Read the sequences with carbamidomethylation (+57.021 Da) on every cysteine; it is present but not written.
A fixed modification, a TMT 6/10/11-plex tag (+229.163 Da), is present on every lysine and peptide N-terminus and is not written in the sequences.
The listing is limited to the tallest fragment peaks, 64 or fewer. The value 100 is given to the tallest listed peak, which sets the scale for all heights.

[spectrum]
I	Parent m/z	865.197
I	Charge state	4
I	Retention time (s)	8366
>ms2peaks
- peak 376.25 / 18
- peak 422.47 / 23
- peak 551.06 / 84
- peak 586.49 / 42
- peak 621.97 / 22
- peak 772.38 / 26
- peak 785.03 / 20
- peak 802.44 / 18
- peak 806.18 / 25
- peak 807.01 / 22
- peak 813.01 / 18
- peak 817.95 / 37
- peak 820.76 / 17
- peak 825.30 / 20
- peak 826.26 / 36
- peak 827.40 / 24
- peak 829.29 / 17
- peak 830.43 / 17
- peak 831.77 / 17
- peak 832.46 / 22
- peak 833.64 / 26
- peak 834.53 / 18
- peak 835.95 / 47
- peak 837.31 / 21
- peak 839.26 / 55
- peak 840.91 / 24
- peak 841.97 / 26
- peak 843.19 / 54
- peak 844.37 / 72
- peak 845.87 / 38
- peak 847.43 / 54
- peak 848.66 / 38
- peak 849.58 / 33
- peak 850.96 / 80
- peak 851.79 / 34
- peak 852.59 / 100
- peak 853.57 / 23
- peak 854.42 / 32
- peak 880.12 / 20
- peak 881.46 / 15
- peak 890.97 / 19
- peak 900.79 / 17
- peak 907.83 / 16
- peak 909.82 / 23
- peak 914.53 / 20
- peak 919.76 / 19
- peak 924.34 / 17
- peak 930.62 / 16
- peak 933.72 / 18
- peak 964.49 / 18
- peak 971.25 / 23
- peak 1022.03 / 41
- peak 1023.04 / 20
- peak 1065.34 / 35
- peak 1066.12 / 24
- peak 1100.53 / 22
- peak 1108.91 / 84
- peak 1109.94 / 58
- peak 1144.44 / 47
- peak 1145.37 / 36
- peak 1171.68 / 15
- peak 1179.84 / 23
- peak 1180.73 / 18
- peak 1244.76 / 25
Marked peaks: 785.03 is y13++, 964.49 is y16++ +NIM, 1022.03 is y17++ +D, 1065.34 is y18++ +S, 1108.91 is y19++ +S, 1144.44 is y20++ +A, 1179.84 is y21++ +A, 772.38 is b4, 1100.53 is b7 +AQE, 1171.68 is b8 +A, 880.12 is b14++
Putative peptide: WINEAQEAASSDNIMVQYHALGVLYHLR [90%]
PTMs: only the fixed ones | Formula: C152[13C]4H238N41[15N]O45S | Calculated monoisotopic mass: 3456.7451 Da | Share of listed intensity explained: 18% | Backbone bonds with an ion: 9 of 27 | Organism: Homo sapiens | Neutral mass: 3456.759 Da

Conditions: Source organism: Homo sapiens. Cell lysates digested, acetyl-lysine peptides enriched with an antibody, TMT-10plex labelled with a pooled bridge channel, analysed by LC-MS/MS on an Orbitrap Fusion. Conditions of this sample: material: cells; health: high grade serous ovarian cancer; extract: acetyl-lysine peptide enrichment (acetylome); multiplexed conditions: cell line pairs (platinum-sensitive and resistant), carboplatin 8 h, 24 h or vehicle, plus bridge channel. Enzyme used for proteolysis: trypsin. Acquisition: CID on Orbitrap Fusion. The fragment scans are low resolution (about ±0.5 m/z).